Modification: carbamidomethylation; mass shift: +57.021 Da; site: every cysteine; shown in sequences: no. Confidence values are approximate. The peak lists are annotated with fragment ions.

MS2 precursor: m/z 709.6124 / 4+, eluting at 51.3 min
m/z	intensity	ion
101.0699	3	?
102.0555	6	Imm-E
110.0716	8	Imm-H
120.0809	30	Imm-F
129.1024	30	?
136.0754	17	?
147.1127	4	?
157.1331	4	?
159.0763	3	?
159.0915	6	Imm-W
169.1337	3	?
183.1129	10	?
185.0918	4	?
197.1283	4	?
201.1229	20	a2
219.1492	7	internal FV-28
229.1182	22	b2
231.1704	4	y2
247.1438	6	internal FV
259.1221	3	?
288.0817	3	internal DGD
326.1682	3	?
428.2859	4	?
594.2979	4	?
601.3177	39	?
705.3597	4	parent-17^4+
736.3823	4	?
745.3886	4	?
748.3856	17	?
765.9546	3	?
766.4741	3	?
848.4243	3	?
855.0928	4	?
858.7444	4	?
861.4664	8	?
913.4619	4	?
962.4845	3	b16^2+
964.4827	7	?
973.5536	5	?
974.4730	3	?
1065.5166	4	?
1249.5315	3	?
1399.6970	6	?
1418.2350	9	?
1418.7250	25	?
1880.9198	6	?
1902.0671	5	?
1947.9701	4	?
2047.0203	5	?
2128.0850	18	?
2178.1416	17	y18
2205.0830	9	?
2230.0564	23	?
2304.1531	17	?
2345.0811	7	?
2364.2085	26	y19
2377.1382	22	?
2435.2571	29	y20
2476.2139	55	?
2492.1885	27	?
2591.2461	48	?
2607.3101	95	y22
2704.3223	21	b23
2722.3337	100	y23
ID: LDGDAWTNRWVESKHKSDFGKFVL 90%
PTMs: none
Elemental formula: C130H191N35O37
Calculated mass: 2834.4140 Da
Precursor mass error: +2.3 ppm
Protein match: Calreticulin (Calr, P14211)
Position in protein: 28-51
Observed mass: 2834.420 Da
Stretches of unproven order: G3-D4, T7-K16, S17-F22

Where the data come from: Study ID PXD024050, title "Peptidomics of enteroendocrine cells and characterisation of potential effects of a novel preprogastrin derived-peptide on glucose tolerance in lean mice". The sample is from Mus musculus. These are peptides measured without any protease digest. The spectra were recorded on Q Exactive.